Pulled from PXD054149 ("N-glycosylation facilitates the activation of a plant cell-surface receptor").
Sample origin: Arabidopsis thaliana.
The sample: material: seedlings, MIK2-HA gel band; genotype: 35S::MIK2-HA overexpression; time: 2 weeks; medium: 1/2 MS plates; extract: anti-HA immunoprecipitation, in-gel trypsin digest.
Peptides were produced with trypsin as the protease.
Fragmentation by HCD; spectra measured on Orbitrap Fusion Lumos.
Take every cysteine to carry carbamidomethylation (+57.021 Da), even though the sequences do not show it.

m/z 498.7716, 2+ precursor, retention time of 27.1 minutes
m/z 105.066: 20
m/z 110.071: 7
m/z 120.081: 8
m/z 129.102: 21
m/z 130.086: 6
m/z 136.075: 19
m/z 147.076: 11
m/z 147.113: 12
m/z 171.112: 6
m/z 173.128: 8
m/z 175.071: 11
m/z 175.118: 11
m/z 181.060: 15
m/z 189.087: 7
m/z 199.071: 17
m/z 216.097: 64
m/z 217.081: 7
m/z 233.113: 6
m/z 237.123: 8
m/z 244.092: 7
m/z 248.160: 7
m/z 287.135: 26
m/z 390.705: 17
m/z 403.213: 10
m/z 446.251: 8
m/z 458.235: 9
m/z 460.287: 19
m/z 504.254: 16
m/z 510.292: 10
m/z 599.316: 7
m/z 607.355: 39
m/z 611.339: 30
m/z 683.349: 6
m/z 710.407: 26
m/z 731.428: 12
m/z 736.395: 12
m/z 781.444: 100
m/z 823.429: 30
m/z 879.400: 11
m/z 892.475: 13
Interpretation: SQAVTSYLK
How sure: confident, 99%
PTMs: none | Elemental formula: C44H73N11O15 | Calculated mass: 995.5288 Da | Mass error: -0.1 ppm | Share of listed intensity explained: 54% | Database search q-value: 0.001 | Measured neutral mass: 995.529 Da | Order not shown by the fragments: S1-Q2, S6-L8
Peak assignments:
m/z 105.066: 20 none
m/z 110.071: 7 none
m/z 120.081: 8 none
m/z 129.102: 21 y1-H2O
m/z 130.086: 6 y1-NH3
m/z 136.075: 19 imm(Y)
m/z 147.076: 11 none
m/z 147.113: 12 y1
m/z 171.112: 6 internal AV
m/z 173.128: 8 none
m/z 175.071: 11 none
m/z 175.118: 11 none
m/z 181.060: 15 none
m/z 189.087: 7 internal TS
m/z 199.071: 17 b2-NH3
m/z 216.097: 64 b2
m/z 217.081: 7 none
m/z 233.113: 6 none
m/z 237.123: 8 none
m/z 244.092: 7 none
m/z 248.160: 7 none
m/z 287.135: 26 b3
m/z 390.705: 17 none
m/z 403.213: 10 none
m/z 446.251: 8 y8-H2O^2+
m/z 458.235: 9 none
m/z 460.287: 19 none
m/z 504.254: 16 none
m/z 510.292: 10 y4
m/z 599.316: 7 none
m/z 607.355: 39 none
m/z 611.339: 30 y5
m/z 683.349: 6 none
m/z 710.407: 26 y6
m/z 731.428: 12 none
m/z 736.395: 12 none
m/z 781.444: 100 y7
m/z 823.429: 30 none
m/z 879.400: 11 none
m/z 892.475: 13 y8-NH3